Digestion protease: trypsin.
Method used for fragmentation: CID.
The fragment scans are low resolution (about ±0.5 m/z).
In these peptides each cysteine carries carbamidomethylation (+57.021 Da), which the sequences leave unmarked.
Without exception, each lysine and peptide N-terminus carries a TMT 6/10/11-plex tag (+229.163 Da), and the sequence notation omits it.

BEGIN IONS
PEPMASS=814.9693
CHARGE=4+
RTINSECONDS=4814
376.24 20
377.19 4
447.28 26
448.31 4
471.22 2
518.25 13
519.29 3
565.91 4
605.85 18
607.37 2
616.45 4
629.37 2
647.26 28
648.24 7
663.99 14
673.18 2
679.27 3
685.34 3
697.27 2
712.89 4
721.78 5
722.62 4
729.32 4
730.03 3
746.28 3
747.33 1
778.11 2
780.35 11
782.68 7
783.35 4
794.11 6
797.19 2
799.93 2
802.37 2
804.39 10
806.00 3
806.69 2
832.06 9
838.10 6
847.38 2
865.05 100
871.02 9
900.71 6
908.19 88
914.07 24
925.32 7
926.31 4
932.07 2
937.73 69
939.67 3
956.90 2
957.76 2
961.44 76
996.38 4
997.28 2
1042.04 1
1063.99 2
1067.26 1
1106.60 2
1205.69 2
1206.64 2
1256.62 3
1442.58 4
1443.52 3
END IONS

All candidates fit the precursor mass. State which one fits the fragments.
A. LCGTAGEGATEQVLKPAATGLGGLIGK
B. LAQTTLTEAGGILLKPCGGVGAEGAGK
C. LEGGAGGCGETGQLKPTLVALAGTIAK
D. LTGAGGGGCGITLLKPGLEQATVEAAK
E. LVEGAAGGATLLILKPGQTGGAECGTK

D. Per candidate, the matched b and y ions number 3 for A, 2 for B, 4 for C, 18 for D and 4 for E.

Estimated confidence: 0.99
Labelled peaks: 376.24: y1 +K | 447.28: y2 +A | 518.25: y3 +A | 647.26: y4 +E | 746.28: y5 +V | 847.38: y6 +T | 1442.58: y12 | 908.19: b15 2+ | 1205.69: b21 2+ | 663.99: b13-H2O 2+ | 377.19: y1 isotope | 448.31: y2 isotope | 519.29: y3 isotope | 648.24: y4 isotope | 747.33: y5 isotope | 1443.52: y12 isotope